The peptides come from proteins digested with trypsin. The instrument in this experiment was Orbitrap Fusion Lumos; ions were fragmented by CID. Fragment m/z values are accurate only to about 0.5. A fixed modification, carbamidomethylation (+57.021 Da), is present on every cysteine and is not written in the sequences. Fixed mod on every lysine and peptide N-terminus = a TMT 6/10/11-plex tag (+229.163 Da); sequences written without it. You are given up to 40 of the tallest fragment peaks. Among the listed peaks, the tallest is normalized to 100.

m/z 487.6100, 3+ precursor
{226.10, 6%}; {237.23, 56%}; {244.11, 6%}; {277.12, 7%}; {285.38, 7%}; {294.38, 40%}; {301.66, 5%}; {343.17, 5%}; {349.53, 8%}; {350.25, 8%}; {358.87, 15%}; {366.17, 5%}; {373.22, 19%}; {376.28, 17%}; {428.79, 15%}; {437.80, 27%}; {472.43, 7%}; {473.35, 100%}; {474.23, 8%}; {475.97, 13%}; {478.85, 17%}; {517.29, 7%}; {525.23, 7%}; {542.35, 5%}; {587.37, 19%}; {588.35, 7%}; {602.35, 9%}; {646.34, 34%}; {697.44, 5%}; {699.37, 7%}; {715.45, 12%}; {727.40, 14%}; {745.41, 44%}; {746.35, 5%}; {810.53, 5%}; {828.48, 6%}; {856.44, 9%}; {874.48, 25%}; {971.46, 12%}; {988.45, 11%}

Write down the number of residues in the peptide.
Length: 8 residues.

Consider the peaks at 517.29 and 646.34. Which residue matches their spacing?
A residue mass of 129.04, that of glutamate (E), matches the observed gap of 129.05.

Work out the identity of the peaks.
mz,ion
237.23,y2++
294.38,y3++
358.87,y4++
373.22,b4++
376.28,y1
428.79,b5-H2O++
437.80,b5++
473.35,y2
474.23,y2 13C
517.29,b2
587.37,y3
588.35,y3 13C
646.34,b3
699.37,y4-NH3
727.40,b4-H2O
745.41,b4
746.35,b4 13C
856.44,b5-H2O
874.48,b5
971.46,b6-NH3
988.45,b6

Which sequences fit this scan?
TWEVENPK
Probability correct: 99%
Could also be: n/a

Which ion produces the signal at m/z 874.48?
m/z 874.48, ion b5, the first 5 residues (TWEVE), charge 1+.

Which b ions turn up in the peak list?
b2, b3, b4, b5 and b6.

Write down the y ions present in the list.
y1, y2, y3 and y4.

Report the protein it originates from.
WD repeat-containing protein 70 (WDR70, Q9NW82), residues 310 to 317.